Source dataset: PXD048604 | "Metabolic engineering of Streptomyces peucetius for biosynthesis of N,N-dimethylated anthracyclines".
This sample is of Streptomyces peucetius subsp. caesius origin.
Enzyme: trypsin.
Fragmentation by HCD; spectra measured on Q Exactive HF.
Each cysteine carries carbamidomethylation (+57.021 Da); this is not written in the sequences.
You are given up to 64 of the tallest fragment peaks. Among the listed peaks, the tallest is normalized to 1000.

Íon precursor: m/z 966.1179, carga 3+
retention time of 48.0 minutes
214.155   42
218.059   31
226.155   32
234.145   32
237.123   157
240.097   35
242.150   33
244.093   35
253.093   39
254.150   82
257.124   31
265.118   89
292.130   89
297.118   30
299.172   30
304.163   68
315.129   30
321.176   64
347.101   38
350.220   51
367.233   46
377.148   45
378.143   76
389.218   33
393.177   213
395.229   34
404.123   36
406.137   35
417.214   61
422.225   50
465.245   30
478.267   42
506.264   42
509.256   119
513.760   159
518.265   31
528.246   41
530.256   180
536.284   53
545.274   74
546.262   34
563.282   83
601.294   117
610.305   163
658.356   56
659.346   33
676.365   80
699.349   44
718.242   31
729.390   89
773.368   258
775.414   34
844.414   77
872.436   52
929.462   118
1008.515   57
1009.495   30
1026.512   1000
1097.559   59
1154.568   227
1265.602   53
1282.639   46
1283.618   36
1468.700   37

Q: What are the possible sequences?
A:
- TYQIGIVSYGEGCGEQGAPGVYTSTSSK [99%]

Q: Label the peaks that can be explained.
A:
m/z 214.155: int. QI-CO
m/z 218.059: int. GC
m/z 234.145: y2
m/z 237.123: a2
m/z 242.150: int. QI
m/z 244.093: int. GEG
m/z 254.150: int. PGV
m/z 257.124: int. QGA
m/z 265.118: b2
m/z 292.130: int. YQ
m/z 297.118: int. GEQ-H2O
m/z 299.172: int. QIG
m/z 315.129: int. GEQ
m/z 321.176: y3
m/z 347.101: int. EGC
m/z 393.177: b3
m/z 404.123: int. GEGC
m/z 417.214: int. PGVY
m/z 422.225: y4
m/z 478.267: a4
m/z 506.264: b4
m/z 509.256: y5
m/z 513.760: y10²⁺
m/z 518.265: int. PGVYT
m/z 545.274: b5-H2O
m/z 546.262: b5-NH3
m/z 563.282: b5
m/z 610.305: y6
m/z 658.356: b6-H2O
m/z 659.346: b6-NH3
m/z 676.365: b6
m/z 773.368: y7
m/z 872.436: y8
m/z 929.462: y9
m/z 1008.515: b9-NH3
m/z 1009.495: y10-NH3
m/z 1026.512: y10
m/z 1097.559: y11
m/z 1154.568: y12
m/z 1265.602: y13-NH3
m/z 1282.639: y13
m/z 1468.700: y15

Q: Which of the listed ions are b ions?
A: b2, b3, b4, b5 and b6.

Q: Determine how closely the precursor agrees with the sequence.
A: The theoretical m/z is 966.1150, which gives an error of +3.0 ppm.

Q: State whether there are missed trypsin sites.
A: None present.